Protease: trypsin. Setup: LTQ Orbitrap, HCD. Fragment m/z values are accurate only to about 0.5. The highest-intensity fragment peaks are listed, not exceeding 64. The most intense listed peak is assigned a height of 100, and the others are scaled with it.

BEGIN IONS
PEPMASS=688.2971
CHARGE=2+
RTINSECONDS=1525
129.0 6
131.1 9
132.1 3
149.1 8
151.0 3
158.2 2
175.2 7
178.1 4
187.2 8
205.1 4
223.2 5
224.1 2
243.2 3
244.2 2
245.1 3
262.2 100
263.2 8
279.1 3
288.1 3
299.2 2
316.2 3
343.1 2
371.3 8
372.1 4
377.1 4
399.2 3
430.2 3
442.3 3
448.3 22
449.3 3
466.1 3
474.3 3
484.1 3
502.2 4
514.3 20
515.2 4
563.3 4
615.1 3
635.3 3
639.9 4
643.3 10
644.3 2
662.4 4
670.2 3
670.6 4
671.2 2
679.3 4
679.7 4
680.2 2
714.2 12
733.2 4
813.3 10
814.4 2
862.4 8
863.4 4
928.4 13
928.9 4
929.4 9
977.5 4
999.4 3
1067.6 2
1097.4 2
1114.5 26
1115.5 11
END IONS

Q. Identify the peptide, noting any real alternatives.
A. SSSDHHFSQTVGS
Chance of being right: 98%

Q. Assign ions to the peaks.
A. 175.2 (b2); 262.2 (y3 or b3); 377.1 (b4); 474.3 (y5-NH3); 514.3 (b5); 515.2 (b5 iso1); 862.4 (y8); 863.4 (y8 iso1); 1114.5 (b10 or y10)